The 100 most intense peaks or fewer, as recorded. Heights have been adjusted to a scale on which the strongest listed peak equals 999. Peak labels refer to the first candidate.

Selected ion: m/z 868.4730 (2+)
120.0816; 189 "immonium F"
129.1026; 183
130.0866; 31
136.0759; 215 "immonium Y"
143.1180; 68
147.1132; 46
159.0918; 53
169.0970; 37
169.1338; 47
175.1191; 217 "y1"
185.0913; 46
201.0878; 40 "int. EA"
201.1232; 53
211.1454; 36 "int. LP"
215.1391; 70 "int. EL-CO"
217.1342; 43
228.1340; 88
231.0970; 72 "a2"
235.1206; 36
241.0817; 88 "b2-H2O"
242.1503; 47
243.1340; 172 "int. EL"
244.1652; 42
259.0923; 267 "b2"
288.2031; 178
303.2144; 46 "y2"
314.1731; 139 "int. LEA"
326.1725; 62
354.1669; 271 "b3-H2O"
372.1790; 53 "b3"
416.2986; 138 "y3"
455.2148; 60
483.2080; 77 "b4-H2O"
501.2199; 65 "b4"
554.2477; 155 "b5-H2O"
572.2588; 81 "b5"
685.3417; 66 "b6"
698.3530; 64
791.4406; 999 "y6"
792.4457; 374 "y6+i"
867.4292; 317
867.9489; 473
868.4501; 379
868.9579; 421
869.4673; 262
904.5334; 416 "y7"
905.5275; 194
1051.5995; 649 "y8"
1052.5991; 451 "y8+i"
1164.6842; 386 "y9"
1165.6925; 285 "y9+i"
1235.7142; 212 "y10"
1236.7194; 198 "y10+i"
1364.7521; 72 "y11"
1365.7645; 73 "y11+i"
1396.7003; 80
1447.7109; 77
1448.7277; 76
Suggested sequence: EELEALFLPYDLKR (prob. 0.99)
Mods: none | Formula: C81H126N18O24 | Mass error: +7.0 ppm | Explained intensity: 65% | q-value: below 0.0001 | From protein: RNA cytidine acetyltransferase (NAT10, Q9H0A0) | Neutral mass: 1734.931 Da | Residues the ladder does not order: P9-D11

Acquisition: The material is from Homo sapiens. Conditions of this sample: strain: HEK293T; material: cells; treatment: paclitaxel (mitotic arrest); time: mitosis; medium: DMEM with 10% fetal bovine serum; extract: anti-FLAG immunoprecipitation, in-gel digest. Cleavage enzyme: trypsin. Instrument: Q Exactive HF, HCD.